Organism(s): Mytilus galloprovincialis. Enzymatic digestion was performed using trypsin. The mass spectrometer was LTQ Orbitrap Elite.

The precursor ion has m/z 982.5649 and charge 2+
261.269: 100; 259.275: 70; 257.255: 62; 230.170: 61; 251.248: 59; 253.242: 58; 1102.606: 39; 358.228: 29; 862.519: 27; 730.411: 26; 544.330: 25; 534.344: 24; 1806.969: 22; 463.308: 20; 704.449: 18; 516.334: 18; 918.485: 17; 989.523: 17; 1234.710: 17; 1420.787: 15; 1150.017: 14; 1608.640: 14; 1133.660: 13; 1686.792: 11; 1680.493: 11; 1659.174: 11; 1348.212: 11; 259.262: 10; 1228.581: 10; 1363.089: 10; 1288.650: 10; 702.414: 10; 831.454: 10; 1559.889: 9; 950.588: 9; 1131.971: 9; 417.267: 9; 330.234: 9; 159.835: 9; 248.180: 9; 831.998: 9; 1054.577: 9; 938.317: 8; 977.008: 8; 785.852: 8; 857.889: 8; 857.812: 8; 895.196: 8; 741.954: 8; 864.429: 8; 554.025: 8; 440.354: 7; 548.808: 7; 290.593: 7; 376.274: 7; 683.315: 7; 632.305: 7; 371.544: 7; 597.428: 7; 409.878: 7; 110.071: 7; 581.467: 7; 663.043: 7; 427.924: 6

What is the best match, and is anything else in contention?
(tmt)-QSVWTSAISAAVASK(tmt) (prob. 0.99)

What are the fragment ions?
cleaved tag (230.170), a1 (330.234), b1 (358.228), y1 (376.274), a2 (417.267), y2 (463.308), a3 (516.334), y3 (534.344), b3 (544.330), a4 (702.414), y5 (704.449), b4 (730.411), b5 (831.454), y7 (862.519), b6 (918.485), b7 (989.523), b8 (1102.606), y10 (1133.660), y11 (1234.710), y12 (1420.787)

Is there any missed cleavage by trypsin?
Count: 0.

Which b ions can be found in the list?
b1, b3, b4, b5, b6, b7 and b8.

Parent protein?
Dihydropteridine reductase (MGAL_10B048797, A0A8B6E8V1), residues 104 to 118.